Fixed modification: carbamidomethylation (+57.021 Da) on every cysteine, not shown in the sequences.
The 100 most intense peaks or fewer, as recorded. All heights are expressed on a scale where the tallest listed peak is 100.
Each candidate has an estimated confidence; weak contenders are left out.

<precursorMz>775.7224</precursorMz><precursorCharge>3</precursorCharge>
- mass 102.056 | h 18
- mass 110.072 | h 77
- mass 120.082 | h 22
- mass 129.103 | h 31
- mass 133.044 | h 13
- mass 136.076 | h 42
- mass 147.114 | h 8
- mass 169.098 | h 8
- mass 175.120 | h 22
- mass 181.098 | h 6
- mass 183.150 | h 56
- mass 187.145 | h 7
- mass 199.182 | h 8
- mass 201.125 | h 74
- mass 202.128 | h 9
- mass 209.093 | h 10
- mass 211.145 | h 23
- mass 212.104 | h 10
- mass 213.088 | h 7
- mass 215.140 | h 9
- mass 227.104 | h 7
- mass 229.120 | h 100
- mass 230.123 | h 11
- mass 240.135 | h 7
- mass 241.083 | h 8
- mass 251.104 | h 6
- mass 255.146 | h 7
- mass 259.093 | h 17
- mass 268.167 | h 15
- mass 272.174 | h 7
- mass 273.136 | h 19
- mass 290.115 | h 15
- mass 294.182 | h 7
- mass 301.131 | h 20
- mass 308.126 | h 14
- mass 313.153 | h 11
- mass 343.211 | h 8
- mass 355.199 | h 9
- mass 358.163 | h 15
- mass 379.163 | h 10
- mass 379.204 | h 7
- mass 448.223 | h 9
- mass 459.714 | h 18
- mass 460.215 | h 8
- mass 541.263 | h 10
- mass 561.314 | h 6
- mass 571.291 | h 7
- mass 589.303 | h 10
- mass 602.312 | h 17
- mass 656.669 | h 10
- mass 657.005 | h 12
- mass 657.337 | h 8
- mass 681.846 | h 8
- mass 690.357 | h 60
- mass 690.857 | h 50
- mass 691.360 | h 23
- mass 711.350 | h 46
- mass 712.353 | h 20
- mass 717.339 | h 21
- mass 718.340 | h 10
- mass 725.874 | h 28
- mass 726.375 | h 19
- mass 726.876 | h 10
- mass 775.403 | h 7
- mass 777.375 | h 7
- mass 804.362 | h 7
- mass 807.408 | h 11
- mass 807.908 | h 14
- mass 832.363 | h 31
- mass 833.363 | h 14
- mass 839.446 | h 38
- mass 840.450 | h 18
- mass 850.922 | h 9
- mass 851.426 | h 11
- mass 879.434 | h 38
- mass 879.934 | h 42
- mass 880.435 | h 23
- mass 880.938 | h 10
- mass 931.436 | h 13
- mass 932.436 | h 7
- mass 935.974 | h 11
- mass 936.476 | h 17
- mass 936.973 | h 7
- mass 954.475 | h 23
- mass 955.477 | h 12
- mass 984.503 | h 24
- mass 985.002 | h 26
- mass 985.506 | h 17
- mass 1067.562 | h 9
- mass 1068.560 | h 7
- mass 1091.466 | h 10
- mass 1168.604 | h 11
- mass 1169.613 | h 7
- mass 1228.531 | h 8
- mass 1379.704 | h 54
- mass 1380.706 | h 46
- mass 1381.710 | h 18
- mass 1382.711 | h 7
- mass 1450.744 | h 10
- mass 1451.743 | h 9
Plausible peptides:
- VEEPLGSYAPNTIDKPFYER [99%]
PTMs: none
Formula: C106H157N25O34
Precursor error: +5.5 ppm
Observed mass: 2324.145 Da
Order not fixed by the main ion series: V1-E2, P10-N11, P16-E19
Matched peaks: 102.056 imm E, 120.082 imm F, 136.076 imm Y, 169.098 internal AP, 175.120 y1, 183.150 internal PL-28, 187.145 internal TI-28, 201.125 a2, 202.128 a2 iso1, 209.093 internal EP-18, 211.145 internal PL, 212.104 internal PN, 215.140 internal TI, 227.104 internal EP, 229.120 b2, 230.123 b2 iso1, 241.083 internal EE-18, 251.104 internal SY, 259.093 internal EE, 268.167 internal PLG, 290.115 internal GSY-18, 308.126 internal GSY, 313.153 internal PNT, 355.199 internal PLGS, 358.163 b3, 379.163 internal GSYA, 541.263 internal PNTID, 589.303 internal PLGSYA, 656.669 y17^3, 657.005 y17^3 iso1, 657.337 y17^3 iso2, 681.846 y11-17^2, 690.357 y11^2, 690.857 y11^2 iso1, 691.360 y11^2 iso2, 711.350 y5, 712.353 y5 iso1, 725.874 y12^2, 726.375 y12^2 iso1, 726.876 y12^2 iso2, 807.408 y13^2, 807.908 b15^2, 839.446 y6, 840.450 y6 iso1, 850.922 y14^2, 851.426 y14^2 iso1, 879.434 y15^2, 879.934 y15^2 iso1, 880.435 y15^2 iso2, 880.938 y15^2 iso3, 935.974 y16^2, 936.476 y16^2 iso1, 936.973 y16^2 iso2, 954.475 y7, 955.477 y7 iso1, 984.503 y17^2, 985.002 y17^2 iso1, 985.506 y17^2 iso2, 1067.562 y8, 1068.560 y8 iso1, 1168.604 y9, 1169.613 y9 iso1, 1379.704 y11, 1380.706 y11 iso1, 1381.710 y11 iso2, 1382.711 y11 iso3, 1450.744 y12, 1451.743 y12 iso1

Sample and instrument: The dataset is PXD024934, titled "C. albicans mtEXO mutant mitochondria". The specimen is from Candida albicans. Cleavage enzyme: trypsin. The instrument was LTQ Orbitrap Elite, and the fragmentation method was HCD.